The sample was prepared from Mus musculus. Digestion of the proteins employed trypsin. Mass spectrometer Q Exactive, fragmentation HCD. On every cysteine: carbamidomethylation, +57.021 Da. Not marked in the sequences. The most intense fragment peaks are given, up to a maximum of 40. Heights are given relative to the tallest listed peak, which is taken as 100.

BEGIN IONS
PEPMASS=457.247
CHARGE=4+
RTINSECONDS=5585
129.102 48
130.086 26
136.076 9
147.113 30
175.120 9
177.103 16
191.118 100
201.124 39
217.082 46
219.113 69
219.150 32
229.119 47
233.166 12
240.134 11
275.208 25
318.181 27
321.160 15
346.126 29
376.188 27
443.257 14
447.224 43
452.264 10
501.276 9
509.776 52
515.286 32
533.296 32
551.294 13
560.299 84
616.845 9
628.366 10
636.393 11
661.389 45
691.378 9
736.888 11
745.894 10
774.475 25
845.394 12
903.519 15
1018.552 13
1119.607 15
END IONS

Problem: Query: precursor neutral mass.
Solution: 1824.959 Da; that is (m/z − 1.00728) times 4.

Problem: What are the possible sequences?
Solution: {"AFVEFLTDEIKEEKK": "near certain"}

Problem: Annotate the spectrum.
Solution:
* 191.12 = a2
* 560.30 = y9^2
* 219.11 = b2
* 509.78 = y8^2
* 129.10 = y1-H2O
* 229.12 = internal VE
* 217.08 = internal TD
* 661.39 = y5
* 447.22 = b4
* 201.12 = internal VE-CO
* 515.29 = y4-H2O
* 533.30 = y4
* 147.11 = y1
* 346.13 = internal TDE
* 318.18 = b3
* 376.19 = internal FVE
* 130.09 = y1-NH3
* 774.48 = y6
* 275.21 = y2
* 903.52 = y7
* 1119.61 = y9
* 443.26 = y7-H2O^2
* 1018.55 = y8
* 551.29 = y9-H2O^2
* 452.26 = y7^2
* 745.89 = y12-H2O^2
* 616.85 = y10^2

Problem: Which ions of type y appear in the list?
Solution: y1, y2, y4, y5, y6, y7, y8, y9 and y10.

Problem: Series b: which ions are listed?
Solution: b2, b3 and b4.

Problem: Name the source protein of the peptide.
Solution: Complement component 1 Q subcomponent-binding protein, mitochondrial (C1qbp, O35658), residues 78 to 92.